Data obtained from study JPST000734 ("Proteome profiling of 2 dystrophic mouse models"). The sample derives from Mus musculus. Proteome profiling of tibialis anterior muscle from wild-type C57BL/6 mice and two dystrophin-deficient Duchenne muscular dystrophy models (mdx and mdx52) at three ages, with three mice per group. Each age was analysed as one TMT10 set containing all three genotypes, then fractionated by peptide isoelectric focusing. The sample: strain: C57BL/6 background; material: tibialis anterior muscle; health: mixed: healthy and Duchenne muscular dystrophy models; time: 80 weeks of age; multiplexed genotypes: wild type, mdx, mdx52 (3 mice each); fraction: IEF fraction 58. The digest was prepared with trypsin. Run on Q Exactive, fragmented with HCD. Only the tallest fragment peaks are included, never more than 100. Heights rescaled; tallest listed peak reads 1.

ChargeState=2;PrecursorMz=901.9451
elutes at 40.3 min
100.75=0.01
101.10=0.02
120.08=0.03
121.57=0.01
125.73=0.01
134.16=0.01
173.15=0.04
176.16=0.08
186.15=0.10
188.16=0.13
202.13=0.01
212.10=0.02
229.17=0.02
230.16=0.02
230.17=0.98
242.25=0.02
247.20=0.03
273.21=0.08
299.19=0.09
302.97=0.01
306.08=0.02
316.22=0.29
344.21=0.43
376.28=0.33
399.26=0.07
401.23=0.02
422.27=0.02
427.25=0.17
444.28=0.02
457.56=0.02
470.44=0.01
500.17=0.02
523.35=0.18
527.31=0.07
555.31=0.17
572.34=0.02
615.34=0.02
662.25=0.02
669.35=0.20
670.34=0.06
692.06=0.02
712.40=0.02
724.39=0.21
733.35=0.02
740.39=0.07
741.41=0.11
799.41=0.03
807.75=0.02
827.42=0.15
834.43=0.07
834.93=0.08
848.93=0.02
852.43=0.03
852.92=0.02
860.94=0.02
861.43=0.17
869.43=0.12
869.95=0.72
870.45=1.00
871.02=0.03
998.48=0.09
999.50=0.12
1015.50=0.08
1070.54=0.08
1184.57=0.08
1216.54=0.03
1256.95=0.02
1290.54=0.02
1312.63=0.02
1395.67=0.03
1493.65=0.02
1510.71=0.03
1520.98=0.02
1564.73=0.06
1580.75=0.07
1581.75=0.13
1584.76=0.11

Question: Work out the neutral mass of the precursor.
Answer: (m/z − 1.00728) × 2 = 1801.876 Da.

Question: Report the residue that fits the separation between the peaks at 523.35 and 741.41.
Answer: The spacing of 218.06 matches tryptophan (W) with dioxidation, whose residue mass is 218.07.

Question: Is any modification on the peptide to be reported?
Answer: Yes, the peptide has a TMT 6/10/11-plex tag on the N-terminus, oxidation on M2, dioxidation on W8 and a TMT 6/10/11-plex tag on K10.

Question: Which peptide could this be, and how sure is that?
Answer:
1. (tmt)-NM(ox)QNAEEW(diox)FK(tmt) | 0.90

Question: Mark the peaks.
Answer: 120.08 (immonium F), 230.17 (intact tag), 316.22 (a1+), 344.21 (b1+), 376.28 (y1+), 427.25 (b2-CH4SO+), 523.35 (y2+), 555.31 (b3-CH4SO+), 669.35 (b4-CH4SO+), 724.39 (y3-NH3+), 733.35 (b4+), 740.39 (b5-CH4SO+), 741.41 (y3+), 852.43 (y4-H2O+), 869.43 (b6-CH4SO+), 869.95 (precursor-CH4SO++), 870.45 (y4+), 998.48 (b7-CH4SO+), 999.50 (y5+), 1070.54 (y6+), 1184.57 (y7+), 1216.54 (b8-CH4SO+), 1312.63 (y8+), 1395.67 (y9-CH4SO+)

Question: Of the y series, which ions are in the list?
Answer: y1, y2, y3, y4, y5, y6, y7 and y8.

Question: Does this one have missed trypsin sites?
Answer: Count: 0.

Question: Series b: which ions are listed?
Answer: b1 and b4.

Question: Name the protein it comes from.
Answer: Neurofilament light polypeptide (Nefl, P08551), residues 273 to 282.